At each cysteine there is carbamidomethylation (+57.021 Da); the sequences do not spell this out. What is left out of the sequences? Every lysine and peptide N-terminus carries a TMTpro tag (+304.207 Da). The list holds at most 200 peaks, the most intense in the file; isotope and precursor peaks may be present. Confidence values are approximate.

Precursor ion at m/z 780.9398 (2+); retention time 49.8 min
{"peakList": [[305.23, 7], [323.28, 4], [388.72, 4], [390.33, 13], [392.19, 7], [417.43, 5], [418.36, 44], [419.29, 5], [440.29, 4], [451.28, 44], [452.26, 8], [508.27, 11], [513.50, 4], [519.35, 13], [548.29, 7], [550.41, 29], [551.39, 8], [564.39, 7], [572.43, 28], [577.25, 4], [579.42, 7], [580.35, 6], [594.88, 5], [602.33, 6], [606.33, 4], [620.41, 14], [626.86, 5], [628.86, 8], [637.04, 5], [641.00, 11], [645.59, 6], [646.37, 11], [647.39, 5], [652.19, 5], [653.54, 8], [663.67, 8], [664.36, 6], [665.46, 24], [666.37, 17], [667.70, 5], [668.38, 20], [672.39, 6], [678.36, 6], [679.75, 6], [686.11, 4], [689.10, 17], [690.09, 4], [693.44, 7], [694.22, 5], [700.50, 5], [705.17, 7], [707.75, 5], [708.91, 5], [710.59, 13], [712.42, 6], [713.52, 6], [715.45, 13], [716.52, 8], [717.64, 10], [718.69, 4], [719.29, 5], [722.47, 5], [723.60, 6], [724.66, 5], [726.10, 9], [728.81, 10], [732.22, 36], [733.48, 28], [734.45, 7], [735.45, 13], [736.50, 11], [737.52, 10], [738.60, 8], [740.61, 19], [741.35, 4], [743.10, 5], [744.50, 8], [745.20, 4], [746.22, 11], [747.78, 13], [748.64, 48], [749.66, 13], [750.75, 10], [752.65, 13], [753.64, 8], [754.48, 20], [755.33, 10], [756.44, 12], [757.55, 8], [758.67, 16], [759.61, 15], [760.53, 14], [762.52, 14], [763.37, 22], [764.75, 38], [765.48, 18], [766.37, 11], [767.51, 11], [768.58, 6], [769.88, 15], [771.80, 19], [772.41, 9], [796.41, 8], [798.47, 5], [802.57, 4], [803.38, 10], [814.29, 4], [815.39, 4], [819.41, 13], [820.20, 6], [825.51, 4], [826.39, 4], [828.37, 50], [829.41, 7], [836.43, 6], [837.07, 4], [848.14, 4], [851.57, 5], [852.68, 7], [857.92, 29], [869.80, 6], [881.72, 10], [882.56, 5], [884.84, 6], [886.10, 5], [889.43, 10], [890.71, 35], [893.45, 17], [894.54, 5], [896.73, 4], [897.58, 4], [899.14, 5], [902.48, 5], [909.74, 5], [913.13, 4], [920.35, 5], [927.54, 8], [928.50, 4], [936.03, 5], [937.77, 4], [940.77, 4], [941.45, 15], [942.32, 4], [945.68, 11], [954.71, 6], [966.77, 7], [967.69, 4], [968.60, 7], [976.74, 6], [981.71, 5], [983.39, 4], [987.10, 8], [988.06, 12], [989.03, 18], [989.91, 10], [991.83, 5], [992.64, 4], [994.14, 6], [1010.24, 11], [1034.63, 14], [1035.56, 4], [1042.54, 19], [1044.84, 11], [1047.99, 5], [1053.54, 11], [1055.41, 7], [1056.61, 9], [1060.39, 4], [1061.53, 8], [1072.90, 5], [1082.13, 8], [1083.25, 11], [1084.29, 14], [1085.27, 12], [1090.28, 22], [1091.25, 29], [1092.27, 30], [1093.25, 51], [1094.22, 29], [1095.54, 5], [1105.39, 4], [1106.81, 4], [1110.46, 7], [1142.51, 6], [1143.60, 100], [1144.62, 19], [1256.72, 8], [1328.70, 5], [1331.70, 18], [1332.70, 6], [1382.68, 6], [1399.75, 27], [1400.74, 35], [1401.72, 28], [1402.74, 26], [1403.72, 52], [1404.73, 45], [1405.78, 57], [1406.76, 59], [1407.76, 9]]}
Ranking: {"LTTICCGK": "99%"}
Modifications: only the fixed ones; Monoisotopic mass: 1559.8661 Da; Share of listed intensity explained: 21%; Bond coverage: 7 of 7; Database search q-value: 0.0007; Protein match: Rhodopsin (RHO, P08100); Residues: 318-325; Protein's organism: Homo sapiens; Precursor neutral mass: 1559.865 Da; Residues whose order the peaks leave open: none
Labelled peaks:
451.28	y1
508.27	y2
668.38	y3
828.37	y4
941.45	y5
1042.54	y6
1143.60	y7
572.43	y7^2
418.36	b1
519.35	b2
620.41	b3
733.48	b4
893.45	b5
1053.54	b6
1110.46	b7
602.33	b3-H2O
715.45	b4-H2O
390.33	a1
419.29	b1 isotope
452.26	y1 isotope
734.45	b4 isotope
829.41	y4 isotope
894.54	b5 isotope
942.32	y5 isotope
1144.62	y7 isotope

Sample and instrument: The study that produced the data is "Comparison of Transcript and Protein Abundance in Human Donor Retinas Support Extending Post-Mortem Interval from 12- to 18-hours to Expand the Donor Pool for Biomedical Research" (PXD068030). Sample: Homo sapiens. Proteins were cut into peptides with trypsin. Recorded with CID fragmentation (instrument: Orbitrap Eclipse). Fragment masses are of low resolution, good to about 0.5 m/z.